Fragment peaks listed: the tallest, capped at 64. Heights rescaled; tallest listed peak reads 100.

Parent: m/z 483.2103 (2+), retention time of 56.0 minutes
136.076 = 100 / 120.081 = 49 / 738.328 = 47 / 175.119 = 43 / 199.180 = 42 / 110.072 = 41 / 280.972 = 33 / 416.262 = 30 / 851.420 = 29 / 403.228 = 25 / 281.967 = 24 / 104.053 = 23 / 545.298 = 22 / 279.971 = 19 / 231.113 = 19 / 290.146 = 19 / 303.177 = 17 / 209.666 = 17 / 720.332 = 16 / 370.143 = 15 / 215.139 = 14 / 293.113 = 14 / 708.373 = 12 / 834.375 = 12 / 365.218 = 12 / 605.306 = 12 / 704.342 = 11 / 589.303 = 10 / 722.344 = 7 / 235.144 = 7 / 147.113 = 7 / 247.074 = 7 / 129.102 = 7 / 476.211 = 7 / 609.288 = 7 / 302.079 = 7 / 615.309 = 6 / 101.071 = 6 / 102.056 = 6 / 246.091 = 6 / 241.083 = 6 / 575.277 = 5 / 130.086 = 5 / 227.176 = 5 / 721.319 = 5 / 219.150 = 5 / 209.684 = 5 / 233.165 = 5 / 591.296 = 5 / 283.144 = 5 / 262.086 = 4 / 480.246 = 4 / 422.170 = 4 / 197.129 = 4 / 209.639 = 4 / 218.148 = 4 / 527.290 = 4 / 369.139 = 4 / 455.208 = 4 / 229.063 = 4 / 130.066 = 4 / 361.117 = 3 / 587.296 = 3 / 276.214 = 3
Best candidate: MNDW[+15.9949]IDR
Assignment confidence: 98%
Alternative assignments: none close
PTMs: oxidation on W4 | Monoisotopic mass: 964.4073 Da | Backbone bonds with an ion: 6 of 6 | Precursor neutral mass: 964.406 Da | Residues whose order the peaks leave open: none
Peak assignments:
mz,ion
104.05,immonium M
175.12,y1+
229.06,b2-NH3+
246.09,b2+
290.15,y2+
361.12,b3+
403.23,y3+
587.30,y4-H2O+
605.31,y4+
720.33,y5+
834.38,y6+
Likely interfering peptide: ILEEDFAK (2+), giving y1+ 147.11, y2+ 218.15, b2+ 227.18, y3+ 365.22, y4+ 480.25, y5+ 609.29, y6+ 738.33, y7+ 851.42

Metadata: Sample from Arabidopsis thaliana. Sample conditions: strain: Columbia-0; genotype: wild type. The protein sample was treated with trypsin for digestion. Instrument: Q Exactive HF; fragmentation: HCD.